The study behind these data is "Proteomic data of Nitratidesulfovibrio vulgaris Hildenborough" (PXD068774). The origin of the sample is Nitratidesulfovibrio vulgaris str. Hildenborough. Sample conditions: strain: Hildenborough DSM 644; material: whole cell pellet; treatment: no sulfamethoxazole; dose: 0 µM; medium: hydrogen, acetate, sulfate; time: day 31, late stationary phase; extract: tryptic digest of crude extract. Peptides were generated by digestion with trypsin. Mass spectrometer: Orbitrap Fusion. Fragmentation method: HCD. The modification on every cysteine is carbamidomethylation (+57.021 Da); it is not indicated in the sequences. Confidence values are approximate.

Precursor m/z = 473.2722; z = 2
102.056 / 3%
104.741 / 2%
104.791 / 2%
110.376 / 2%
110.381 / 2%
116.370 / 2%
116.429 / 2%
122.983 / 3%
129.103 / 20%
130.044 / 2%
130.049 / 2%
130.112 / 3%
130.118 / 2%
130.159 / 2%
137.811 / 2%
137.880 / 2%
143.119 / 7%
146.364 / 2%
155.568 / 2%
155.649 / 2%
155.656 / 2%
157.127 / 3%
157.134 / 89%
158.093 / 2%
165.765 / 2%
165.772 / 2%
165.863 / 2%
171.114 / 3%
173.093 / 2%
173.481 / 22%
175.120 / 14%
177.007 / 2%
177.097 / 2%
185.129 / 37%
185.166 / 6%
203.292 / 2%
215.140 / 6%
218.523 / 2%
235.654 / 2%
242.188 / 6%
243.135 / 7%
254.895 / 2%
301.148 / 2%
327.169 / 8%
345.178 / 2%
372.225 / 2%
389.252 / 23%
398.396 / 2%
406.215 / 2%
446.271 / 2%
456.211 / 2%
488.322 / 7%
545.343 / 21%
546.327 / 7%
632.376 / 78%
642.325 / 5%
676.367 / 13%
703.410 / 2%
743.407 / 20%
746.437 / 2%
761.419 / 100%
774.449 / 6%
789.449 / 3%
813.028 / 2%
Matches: {"ALESGVTLR": "99%"}
Calculated monoisotopic mass: 944.5291 Da
Error: +0.8 ppm
Protein: Tryptophan synthase alpha chain (trpA, Q72EU7)
Location: 73-81
Species: Nitratidesulfovibrio vulgaris
Measured neutral mass: 944.530 Da
Order not shown by the fragments: A1-L2, T7-L8
Annotated peaks: 761.419 -> y7, 157.134 -> a2, 632.376 -> y6, 185.129 -> b2, 389.252 -> y3, 545.343 -> y5, 743.407 -> y7-18, 175.120 -> y1, 243.135 -> internal-LE, 488.322 -> y4, 215.140 -> internal-TL, 102.056 -> immonium E, 372.225 -> y3-17, 158.093 -> y1-17, 345.178 -> internal-SGVT